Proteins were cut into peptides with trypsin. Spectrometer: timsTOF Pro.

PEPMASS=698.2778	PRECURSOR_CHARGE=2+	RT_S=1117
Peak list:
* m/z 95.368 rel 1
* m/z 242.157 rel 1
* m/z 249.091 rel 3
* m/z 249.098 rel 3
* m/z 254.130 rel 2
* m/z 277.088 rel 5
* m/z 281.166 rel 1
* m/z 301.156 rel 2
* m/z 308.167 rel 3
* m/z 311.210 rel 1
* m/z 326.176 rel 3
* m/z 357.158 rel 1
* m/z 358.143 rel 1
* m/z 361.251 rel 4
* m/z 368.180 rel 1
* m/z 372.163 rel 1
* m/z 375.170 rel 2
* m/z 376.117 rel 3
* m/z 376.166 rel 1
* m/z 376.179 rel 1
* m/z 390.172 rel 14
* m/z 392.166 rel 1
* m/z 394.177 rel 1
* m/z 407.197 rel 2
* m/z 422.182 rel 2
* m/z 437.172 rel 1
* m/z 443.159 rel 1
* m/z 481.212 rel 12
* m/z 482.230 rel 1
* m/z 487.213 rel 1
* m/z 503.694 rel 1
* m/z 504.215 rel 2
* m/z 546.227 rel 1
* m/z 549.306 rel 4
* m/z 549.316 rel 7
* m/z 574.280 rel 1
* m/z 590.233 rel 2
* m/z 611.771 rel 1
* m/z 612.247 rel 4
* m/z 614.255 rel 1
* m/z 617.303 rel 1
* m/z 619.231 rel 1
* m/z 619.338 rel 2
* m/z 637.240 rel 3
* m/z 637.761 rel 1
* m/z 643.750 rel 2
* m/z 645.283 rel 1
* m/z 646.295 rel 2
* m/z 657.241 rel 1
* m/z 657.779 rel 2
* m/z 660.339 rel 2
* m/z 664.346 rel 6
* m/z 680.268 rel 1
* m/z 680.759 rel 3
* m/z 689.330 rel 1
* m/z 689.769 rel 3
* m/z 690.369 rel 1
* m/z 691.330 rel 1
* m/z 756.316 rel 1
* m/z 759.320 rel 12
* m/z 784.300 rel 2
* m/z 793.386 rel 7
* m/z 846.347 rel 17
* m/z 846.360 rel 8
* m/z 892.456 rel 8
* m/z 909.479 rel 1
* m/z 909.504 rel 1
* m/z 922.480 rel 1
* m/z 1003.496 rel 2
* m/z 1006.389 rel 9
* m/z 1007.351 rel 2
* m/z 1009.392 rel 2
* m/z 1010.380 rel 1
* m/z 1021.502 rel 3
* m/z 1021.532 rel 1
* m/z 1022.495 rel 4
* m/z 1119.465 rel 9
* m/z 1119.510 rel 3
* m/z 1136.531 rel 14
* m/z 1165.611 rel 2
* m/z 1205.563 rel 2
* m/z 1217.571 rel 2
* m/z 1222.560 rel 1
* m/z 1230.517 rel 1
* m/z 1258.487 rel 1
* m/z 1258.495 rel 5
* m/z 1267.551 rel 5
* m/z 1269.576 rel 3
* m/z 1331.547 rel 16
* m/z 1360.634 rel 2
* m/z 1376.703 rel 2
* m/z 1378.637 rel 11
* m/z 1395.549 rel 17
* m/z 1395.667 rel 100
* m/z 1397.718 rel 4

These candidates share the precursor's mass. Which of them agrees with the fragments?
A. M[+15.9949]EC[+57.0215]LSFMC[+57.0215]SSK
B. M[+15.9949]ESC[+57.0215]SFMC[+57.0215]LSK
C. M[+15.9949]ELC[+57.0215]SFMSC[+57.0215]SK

C - M[+15.9949]ELC[+57.0215]SFMSC[+57.0215]SK.

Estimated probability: 99%
Matched peaks: 394.177 -> y3, 481.212 -> y4, 612.247 -> y5, 759.320 -> y6, 846.347 -> y7, 1006.389 -> y8, 503.694 -> y8²⁺, 1119.465 -> y9, 277.088 -> b2, 390.172 -> b3, 637.240 -> b5, 784.300 -> b6, 376.166 -> y3-H2O, 1230.517 -> y10-H2O, 372.163 -> b3-H2O, 619.231 -> b5-H2O, 249.091 -> a2, 689.769 -> prec-NH3²⁺, 1395.549 -> prec